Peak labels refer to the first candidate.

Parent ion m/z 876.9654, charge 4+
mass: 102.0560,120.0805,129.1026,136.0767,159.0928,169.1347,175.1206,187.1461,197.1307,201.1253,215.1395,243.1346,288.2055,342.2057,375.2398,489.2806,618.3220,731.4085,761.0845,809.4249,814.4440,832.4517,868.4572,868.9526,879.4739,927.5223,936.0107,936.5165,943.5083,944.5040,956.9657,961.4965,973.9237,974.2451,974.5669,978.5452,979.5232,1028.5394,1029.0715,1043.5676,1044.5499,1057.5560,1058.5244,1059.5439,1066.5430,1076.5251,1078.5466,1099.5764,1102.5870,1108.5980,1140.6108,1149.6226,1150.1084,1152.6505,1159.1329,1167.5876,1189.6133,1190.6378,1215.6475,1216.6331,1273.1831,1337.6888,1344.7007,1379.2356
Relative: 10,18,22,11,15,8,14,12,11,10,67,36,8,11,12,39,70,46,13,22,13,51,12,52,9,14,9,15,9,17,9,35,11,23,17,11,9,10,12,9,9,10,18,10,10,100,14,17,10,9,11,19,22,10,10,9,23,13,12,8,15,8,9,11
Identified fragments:
- a1, 102.0560
- immonium W, 159.0928
- y1, 175.1206
- TV internal, 201.1253
- a2, 215.1395
- b2, 243.1346
- y2, 288.2055
- b3, 342.2057
- y3, 375.2398
- y4, 489.2806
- y5, 618.3220
- y6, 731.4085
- y7-H2O, 814.4440
- y7, 832.4517
- b16^2, 879.4739
- b17^2, 936.0107
- b17^2+i, 936.5165
- y8, 961.4965
- b19^2, 1057.5560
- y9-H2O, 1058.5244
- y9, 1076.5251
- b20-NH3^2, 1099.5764
- b21-H2O^2, 1149.6226
- b21-NH3^2, 1150.1084
- y10, 1189.6133
- y23^2, 1337.6888
Hits:
- EIVSTVSDRLDEKATIIWGTTIDETLENSLR, 99%
PTMs: none
Mass error: +9.4 ppm
Intensity explained: 58%
Backbone bonds with an ion: 16 of 30
From protein: Cell division protein FtsZ (ftsZ, Q6LXB6)
Position in protein: 300-330
Taxon: Methanococcus maripaludis
Stretches of unproven order: E1-I2, S4-D8, R9-I16, W18-G19

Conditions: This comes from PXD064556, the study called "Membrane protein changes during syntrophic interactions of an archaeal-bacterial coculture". The study covers Nitratidesulfovibrio vulgaris str. Hildenborough and Methanococcus maripaludis S2. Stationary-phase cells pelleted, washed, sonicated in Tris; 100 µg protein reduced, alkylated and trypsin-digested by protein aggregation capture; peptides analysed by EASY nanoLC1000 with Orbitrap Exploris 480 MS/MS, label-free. Recorded for this sample: treatment: monoculture; material: whole cells; medium: CCMA medium, anaerobic, 37 °C; time: stationary phase. The enzyme used for digestion was trypsin. For these measurements the instrument was Orbitrap Exploris 480 and fragmentation was done by HCD.